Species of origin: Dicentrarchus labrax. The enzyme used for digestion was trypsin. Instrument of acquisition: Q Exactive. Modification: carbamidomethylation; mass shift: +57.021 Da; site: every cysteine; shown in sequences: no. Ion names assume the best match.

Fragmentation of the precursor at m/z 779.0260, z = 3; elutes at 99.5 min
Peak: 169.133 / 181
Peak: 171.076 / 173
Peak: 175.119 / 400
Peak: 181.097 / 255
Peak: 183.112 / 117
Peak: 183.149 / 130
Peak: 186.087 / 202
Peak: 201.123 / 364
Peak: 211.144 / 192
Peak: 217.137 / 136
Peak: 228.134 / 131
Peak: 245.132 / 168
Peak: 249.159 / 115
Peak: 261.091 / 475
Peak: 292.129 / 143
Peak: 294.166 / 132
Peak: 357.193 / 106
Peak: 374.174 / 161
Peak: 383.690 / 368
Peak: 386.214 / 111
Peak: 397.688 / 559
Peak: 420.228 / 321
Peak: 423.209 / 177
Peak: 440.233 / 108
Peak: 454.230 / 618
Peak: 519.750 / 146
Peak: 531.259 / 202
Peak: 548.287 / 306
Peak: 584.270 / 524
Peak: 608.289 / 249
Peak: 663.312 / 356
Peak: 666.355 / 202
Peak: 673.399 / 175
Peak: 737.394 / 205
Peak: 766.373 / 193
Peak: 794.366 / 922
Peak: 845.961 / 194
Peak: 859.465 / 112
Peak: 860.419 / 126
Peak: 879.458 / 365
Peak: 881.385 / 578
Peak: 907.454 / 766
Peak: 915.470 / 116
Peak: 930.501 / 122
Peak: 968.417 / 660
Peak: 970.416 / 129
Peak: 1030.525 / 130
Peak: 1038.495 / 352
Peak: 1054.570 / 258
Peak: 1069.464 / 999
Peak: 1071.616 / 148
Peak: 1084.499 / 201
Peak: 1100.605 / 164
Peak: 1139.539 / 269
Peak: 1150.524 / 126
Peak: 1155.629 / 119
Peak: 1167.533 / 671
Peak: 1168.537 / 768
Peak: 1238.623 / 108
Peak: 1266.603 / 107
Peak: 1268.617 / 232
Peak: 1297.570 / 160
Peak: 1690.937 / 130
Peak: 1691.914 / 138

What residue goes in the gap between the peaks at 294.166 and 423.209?
For a gap of 129.043, the match is glutamate (E), with residue mass 129.043.

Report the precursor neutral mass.
The value is 2334.056 Da, the product of (m/z − 1.00728) and 3.

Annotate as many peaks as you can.
y3 = 420.228; y4 = 548.287; y5 = 663.312; y7 = 881.385; y8 = 968.417; y9 = 1069.464; y10 = 1168.537; y11 = 1297.570; b2 = 294.166; b3 = 423.209; b5 = 608.289; b6 = 794.366; b6^2 = 397.688; b7 = 907.454; b7^2 = 454.230; b8 = 1038.495; b8^2 = 519.750; b9 = 1167.533; b9^2 = 584.270; b10 = 1266.603; y4-NH3 = 531.259; a6 = 766.373; a7 = 879.458; a9 = 1139.539; VT-H2O internal = 183.112; QG internal = 186.087; VT internal = 201.123; LM-CO internal = 217.137; LM internal = 245.132; ME internal = 261.091; GWL internal = 357.193; LME internal = 374.174

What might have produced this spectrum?
RHEQGWLMEVTSSMDQCIK (strong) or RHEQGWLMEVTSMSDQCIK (very weak)
The peaks leave doubt about the order of one residue pair.

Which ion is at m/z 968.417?
The ion observed at m/z 968.417 is y8. It represents the last 8 residues (SSMDQCIK), charge 1+.

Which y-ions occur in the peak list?
y3, y4, y5, y7, y8, y9, y10 and y11.

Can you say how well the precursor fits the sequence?
m/z calculated: 779.0258. Resulting error: +0.3 ppm.